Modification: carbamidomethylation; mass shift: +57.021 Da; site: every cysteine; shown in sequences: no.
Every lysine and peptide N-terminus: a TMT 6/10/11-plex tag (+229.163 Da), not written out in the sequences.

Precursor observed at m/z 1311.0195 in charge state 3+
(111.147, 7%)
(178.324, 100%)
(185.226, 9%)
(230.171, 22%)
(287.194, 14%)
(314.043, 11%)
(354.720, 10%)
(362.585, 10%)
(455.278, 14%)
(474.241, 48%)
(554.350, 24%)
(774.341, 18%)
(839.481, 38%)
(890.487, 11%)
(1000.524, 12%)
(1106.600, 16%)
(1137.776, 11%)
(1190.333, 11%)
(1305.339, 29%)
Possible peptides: {"GPAVGIDLGTTYSCVGVFQHGKVEIIANDQGNR": "90%"}
Modifications: only the fixed ones
Formula: C166[13C]8H278N46[15N]2O53S
Matched intensity: 55%
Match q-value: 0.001
Order taken from the database: P2-A3, G5-D7, L8-Q19, H20-E24, A27-D29, Q30-R33
Annotation: 230.171 [whole tag], 287.194 [b1], 455.278 [b3], 474.241 [y4], 554.350 [b4], 774.341 [y7], 839.481 [b7], 890.487 [y14++], 1000.524 [y9], 1305.339 [precursor-NH3+++]

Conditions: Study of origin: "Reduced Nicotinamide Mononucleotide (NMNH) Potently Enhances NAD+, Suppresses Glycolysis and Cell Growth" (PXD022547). Sample from Homo sapiens. Sample conditions: material: cultured cells. For digestion, trypsin was used. Instrument: Orbitrap Fusion Lumos; fragmentation: HCD.